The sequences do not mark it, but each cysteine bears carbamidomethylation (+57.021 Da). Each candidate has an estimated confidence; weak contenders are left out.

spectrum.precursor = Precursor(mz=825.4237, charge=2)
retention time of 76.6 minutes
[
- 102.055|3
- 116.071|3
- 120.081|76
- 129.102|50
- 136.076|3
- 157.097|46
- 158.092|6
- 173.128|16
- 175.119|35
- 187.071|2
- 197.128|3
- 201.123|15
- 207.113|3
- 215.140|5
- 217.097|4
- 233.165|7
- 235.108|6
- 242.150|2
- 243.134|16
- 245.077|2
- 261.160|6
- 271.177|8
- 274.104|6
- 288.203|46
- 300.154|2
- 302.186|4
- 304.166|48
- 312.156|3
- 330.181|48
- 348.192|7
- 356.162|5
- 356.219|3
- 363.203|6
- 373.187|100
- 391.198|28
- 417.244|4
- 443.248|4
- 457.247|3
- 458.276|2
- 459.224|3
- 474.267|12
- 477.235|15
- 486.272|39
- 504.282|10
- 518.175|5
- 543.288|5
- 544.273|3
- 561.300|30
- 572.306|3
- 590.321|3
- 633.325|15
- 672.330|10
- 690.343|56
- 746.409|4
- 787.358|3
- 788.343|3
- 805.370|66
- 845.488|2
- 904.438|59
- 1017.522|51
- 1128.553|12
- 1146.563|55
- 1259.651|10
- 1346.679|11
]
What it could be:
1) [+43.0058]-LFSLELVDESGEIR (confident, 99%)
Mods: carbamylation on the N-terminus | Chemical formula: C72H116N18O26 | Monoisotopic mass: 1648.8308 Da | Precursor error: +1.2 ppm | Explained intensity: 95% | Protein match: Replication protein A 70 kDa DNA-binding subunit (RPA1, P27694) | Measured neutral mass: 1648.833 Da | Order taken from the database: none
Peak assignments: 102.055 [immonium E]; 120.081 [immonium F]; 129.102 [a1]; 157.097 [b1]; 158.092 [y1-NH3]; 173.128 [internal SL-CO]; 175.119 [y1]; 187.071 [internal GE]; 201.123 [internal SL]; 207.113 [internal FS-CO]; 215.140 [internal LE-CO]; 217.097 [internal FS-H2O]; 235.108 [internal FS]; 243.134 [internal LE]; 245.077 [internal DE]; 271.177 [y2-NH3]; 274.104 [internal ESG]; 288.203 [y2]; 300.154 [internal GEI]; 304.166 [b2]; 330.181 [internal FSL-H2O]; 348.192 [internal FSL]; 356.219 [internal LEL]; 363.203 [a3]; 373.187 [b3-H2O]; 391.198 [b3]; 417.244 [y3]; 443.248 [internal SLEL]; 474.267 [y4]; 477.235 [internal FSLE]; 486.272 [b4-H2O]; 504.282 [b4]; 543.288 [y5-H2O]; 544.273 [y5-NH3]; 561.300 [y5]; 633.325 [b5]; 672.330 [y6-H2O]; 690.343 [y6]; 746.409 [b6]; 787.358 [y7-H2O]; 788.343 [y7-NH3]; 805.370 [y7]; 904.438 [y8]; 1017.522 [y9]; 1128.553 [y10-H2O]; 1146.563 [y10]; 1259.651 [y11]; 1346.679 [y12]

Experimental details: The sample originates from Homo sapiens. Conditions of this sample: clinical group: histologically normal; time: adult; material: CD4+ T cells; extract: basic reversed-phase peptide fractionation; method: basic reversed-phase fractionation, LTQ Orbitrap Velos; fraction: 22. Peptides were generated by digestion with trypsin. Fragmentation | HCD.